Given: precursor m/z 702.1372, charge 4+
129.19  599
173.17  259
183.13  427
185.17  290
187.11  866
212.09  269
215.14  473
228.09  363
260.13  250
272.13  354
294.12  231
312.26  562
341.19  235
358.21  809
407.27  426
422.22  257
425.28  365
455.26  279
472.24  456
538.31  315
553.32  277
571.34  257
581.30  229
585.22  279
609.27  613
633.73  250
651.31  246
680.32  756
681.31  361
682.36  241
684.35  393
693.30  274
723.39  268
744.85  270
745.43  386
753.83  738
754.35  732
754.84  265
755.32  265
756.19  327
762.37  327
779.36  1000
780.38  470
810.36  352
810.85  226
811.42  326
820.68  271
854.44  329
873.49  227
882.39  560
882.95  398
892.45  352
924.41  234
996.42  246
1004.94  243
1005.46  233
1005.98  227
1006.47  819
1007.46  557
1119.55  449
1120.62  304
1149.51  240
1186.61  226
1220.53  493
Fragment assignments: 358.21 -> y3, 472.24 -> y4, 609.27 -> y5, 680.32 -> y6, 779.36 -> y7, 892.45 -> y8, 1006.47 -> y9, 1119.55 -> y10, 1220.53 -> y11, 753.83 -> y14^2+, 810.36 -> y15^2+, 882.39 -> y17^2+, 651.31 -> y19^3+, 1004.94 -> y20^2+, 260.13 -> b2, 571.34 -> b5, 684.35 -> b6, 854.44 -> b8, 1186.61 -> b12, 455.26 -> y4-NH3, 744.85 -> y14-H2O^2+, 873.49 -> y17-H2O^2+, 553.32 -> b5-H2O, 681.31 -> y6 isotope, 780.38 -> y7 isotope, 1007.46 -> y9 isotope, 1120.62 -> y10 isotope
Suggested sequence: MKPITILGSTGSIGTQTLNIVAHNPNK
Confidence: secure, 99%
Theoretical neutral mass: 2804.5218 Da | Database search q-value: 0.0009 | Taxon: Trichodesmium erythraeum | Observed mass: 2804.520 Da | Termini: one end was not made by the enzyme | Residues the ladder does not order: M1-K2, P3-T5, S9-T10, G11-S12, G14-Q16, P25-K27

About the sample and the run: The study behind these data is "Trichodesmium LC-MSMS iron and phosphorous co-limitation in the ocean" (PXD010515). The analysed material came from Trichodesmium erythraeum IMS101. Experimental condition: strain: IMS101. The proteins were cleaved with trypsin. The instrument in this experiment was Orbitrap Fusion. Fragment masses are of low resolution, good to about 0.5 m/z.